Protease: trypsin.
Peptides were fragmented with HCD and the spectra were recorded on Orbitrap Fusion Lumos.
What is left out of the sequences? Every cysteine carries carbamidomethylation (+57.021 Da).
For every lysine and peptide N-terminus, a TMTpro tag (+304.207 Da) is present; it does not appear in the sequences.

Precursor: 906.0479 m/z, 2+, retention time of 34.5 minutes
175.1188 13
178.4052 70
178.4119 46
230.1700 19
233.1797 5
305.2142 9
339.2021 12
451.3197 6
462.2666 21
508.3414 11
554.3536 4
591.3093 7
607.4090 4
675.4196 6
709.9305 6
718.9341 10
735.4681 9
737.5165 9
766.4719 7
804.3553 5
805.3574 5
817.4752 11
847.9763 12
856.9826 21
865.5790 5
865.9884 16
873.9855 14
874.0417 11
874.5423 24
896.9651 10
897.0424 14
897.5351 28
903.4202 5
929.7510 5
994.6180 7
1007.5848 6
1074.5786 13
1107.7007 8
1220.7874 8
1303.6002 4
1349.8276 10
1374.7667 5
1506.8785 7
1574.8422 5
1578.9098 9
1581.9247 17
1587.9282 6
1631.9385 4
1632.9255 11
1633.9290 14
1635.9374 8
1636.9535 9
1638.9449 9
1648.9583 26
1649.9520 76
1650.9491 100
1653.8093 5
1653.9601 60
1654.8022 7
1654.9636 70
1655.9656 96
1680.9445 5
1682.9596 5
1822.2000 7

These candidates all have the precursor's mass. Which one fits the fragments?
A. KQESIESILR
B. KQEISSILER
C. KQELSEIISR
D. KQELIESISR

Answer: D
Per candidate, the matched b and y ions number 7 for A, 8 for B, 9 for C and 13 for D.

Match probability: 0.99
What each peak is: 175.1188 is y1; 305.2142 is intact tag; 462.2666 is y4; 591.3093 is y5; 675.4196 is b6^2; 709.9305 is b7-H2O^2; 718.9341 is b7^2; 737.5165 is b1; 766.4719 is b8-H2O^2; 817.4752 is y7; 865.5790 is b2; 897.0424 is prec-H2O^2; 897.5351 is prec-NH3^2; 994.6180 is b3; 1074.5786 is y9; 1107.7007 is b4; 1220.7874 is b5; 1349.8276 is b6